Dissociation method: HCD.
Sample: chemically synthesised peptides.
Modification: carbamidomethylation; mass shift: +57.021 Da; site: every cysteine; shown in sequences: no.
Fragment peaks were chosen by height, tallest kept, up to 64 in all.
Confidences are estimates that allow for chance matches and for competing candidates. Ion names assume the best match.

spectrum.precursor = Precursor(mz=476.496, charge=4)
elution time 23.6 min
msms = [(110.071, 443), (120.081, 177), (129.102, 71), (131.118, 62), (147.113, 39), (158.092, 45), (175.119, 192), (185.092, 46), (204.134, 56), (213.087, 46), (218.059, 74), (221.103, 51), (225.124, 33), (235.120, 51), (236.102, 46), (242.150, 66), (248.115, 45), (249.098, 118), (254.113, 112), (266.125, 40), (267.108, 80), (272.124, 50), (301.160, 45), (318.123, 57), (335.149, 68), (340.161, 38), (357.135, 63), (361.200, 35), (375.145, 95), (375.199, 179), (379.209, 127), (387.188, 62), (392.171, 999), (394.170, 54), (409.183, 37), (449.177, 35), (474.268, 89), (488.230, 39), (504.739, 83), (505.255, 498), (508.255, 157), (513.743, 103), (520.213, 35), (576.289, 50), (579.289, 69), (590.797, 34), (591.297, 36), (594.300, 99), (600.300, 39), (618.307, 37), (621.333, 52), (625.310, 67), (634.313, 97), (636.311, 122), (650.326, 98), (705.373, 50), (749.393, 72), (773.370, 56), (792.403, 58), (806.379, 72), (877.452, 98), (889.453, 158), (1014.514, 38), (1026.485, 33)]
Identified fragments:
y1 175.119
y2 335.149
y3 392.171
y4 505.255
y6 705.373
y7 792.403
y8 889.453
b2 242.150
b3 379.209
b4 508.255
b5 579.289
b6 650.326
b7 749.393
b7++ 375.199
b8 877.452
b9 1014.514
y1-NH3 158.092
y2-NH3 318.123
y3-NH3 375.145
y4-NH3 488.230
y5-NH3++ 301.160
b2-NH3 225.124
b3-H2O 361.200
b11-H2O++ 590.797
b12-H2O++ 634.313
internal PS 185.092
internal GC 218.059
internal HP 235.120
internal HE-H2O 249.098
internal EAA-H2O 254.113
internal QH 266.125
internal HE 267.108
internal EAA 272.124
internal HEAA 409.183
imm(H) 110.071
b11-H2O++ M+1 591.297
Call: LQHEAAVQHPSSIIGCR (confidence 0.99)
Modifications: only the fixed ones
Calculated mass: 1901.9530 Da
Measured neutral mass: 1901.955 Da
Stretches of unproven order: L1-Q2, S12-I13